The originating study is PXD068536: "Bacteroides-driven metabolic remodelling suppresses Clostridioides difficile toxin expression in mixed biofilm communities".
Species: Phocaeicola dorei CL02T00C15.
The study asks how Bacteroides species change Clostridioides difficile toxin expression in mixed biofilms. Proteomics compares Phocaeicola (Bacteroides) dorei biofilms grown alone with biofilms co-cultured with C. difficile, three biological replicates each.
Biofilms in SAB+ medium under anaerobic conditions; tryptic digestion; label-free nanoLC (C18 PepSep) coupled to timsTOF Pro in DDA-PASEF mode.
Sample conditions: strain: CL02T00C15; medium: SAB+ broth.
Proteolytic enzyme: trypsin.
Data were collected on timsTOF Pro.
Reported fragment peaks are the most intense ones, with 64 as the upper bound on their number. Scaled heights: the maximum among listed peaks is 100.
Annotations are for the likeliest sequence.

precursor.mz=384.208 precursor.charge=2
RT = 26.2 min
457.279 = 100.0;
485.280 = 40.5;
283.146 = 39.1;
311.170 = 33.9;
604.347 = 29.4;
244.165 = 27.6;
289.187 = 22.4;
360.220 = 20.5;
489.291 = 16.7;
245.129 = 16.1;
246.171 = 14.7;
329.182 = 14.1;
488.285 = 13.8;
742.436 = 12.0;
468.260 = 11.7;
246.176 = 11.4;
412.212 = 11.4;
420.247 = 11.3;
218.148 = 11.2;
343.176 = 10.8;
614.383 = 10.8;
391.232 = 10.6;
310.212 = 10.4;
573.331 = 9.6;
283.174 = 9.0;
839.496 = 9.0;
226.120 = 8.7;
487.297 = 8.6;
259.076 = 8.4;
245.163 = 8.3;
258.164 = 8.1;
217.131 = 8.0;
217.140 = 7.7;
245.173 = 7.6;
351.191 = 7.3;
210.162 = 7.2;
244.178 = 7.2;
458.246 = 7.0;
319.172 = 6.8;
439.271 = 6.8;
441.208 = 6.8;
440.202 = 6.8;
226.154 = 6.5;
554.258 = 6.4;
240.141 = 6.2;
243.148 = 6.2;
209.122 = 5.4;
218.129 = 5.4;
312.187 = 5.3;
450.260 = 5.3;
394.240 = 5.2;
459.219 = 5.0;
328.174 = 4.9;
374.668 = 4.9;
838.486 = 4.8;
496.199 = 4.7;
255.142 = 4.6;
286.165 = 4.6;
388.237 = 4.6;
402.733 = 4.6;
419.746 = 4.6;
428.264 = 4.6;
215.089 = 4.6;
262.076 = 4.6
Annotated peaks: y5+ (457.279), a2+ (283.146), internal PAAA (311.170), y6+ (604.347), y3+ (289.187), y4+ (360.220), y2+ (218.148)
Top hit: YFPAAAK
Confidence: 99%
Modifications: none
Formula: C38H54N8O9
Calculated monoisotopic mass: 766.4014 Da
Backbone bonds with an ion: 5 of 6
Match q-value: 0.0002
Neutral mass: 766.401 Da
Order not fixed by the main ion series: A6-K7